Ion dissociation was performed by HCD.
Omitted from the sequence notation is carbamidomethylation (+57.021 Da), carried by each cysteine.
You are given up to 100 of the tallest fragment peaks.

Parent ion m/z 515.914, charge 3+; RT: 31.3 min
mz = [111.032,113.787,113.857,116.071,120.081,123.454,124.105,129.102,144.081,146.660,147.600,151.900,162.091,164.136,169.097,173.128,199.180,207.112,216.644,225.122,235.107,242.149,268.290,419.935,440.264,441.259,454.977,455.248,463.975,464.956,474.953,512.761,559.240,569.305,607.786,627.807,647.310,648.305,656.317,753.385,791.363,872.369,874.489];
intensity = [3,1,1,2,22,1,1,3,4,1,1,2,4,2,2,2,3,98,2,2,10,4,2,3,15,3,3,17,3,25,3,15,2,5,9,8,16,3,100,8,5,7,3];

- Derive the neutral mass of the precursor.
  M = (m/z − 1.00728) × 3 = 1544.720 Da.

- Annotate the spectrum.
  116.071 = y1 +P, 440.264 = y4 +RPA, 753.385 = y7 +PTD, 455.248 = y8++ +R, 512.761 = y9++ +D, 627.807 = y11++ +TE, 656.317 = y12++ +G, 235.107 = b2 +SF, 169.097 = y2-H2O, 647.310 = y12-H2O++, 207.112 = a2, 120.081 = Imm-F

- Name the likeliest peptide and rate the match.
  SFGTEDRPTDRPAP (high)

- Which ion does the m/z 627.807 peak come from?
  m/z 627.807, ion y11++, the last 11 residues (TEDRPTDRPAP), charge 2+.

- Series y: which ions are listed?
  y1, y4, y7, y8, y9, y11 and y12.

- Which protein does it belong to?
  Protein LSM14 homolog B (LSM14B, Q9BX40), residues 45 to 58.